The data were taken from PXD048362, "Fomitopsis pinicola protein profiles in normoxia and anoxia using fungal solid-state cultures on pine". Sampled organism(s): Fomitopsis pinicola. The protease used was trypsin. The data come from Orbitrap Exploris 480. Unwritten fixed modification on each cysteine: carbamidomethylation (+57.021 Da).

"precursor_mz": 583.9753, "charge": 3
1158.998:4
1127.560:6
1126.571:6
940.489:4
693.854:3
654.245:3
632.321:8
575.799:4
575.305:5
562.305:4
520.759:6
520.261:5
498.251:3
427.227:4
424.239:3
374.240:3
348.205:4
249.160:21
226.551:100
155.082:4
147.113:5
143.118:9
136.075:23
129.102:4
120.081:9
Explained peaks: 120.081 (immonium F), 129.102 (y1-H2O), 136.075 (immonium Y), 147.113 (y1), 249.160 (a2), 348.205 (internal PLH), 374.240 (y4), 632.321 (y11²⁺), 940.489 (y9), 1126.571 (y10)
Plausible peptides:
- YIPLHWASNFFGGLK | good, 90%
PTMs: none
Theoretical neutral mass: 1748.9039 Da
Precursor error: +0.1 ppm
Share of listed intensity explained: 35%
Cleavages seen: 5 of 14
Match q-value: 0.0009
Measured neutral mass: 1748.904 Da